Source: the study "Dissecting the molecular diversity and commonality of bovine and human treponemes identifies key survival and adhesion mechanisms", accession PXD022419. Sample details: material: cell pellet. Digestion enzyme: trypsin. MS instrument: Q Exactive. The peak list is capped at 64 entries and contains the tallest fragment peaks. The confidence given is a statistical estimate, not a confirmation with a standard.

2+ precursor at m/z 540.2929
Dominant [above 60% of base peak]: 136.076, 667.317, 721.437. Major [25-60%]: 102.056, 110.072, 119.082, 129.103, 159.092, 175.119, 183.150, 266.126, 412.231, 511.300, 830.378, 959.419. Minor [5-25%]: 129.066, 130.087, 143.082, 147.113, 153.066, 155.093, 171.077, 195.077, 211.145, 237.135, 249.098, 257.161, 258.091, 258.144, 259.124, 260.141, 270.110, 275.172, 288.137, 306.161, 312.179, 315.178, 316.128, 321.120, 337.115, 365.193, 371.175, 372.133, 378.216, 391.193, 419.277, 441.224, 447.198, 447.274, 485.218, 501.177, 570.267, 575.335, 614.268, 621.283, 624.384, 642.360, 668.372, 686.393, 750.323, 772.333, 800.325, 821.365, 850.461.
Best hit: TQGVDAYVVK
Estimated confidence: tentative
Close rivals: DIYFKHQK isolated at M+1 (speculative)
Matched peaks (top candidate): 129.10 [y1-H2O] | 130.09 [y1-NH3] | 136.08 [Imm-Y] | 147.11 [y1] | 270.11 [b3-NH3] | 850.46 [y8]
Likely co-fragmented peptide: EGTSTWEYPEEHR (3+, m/z 540.90): 175.12 [y1] | 312.18 [y2] | 570.27 [y4] | 667.32 [y5] | 830.38 [y6] | 959.42 [y7]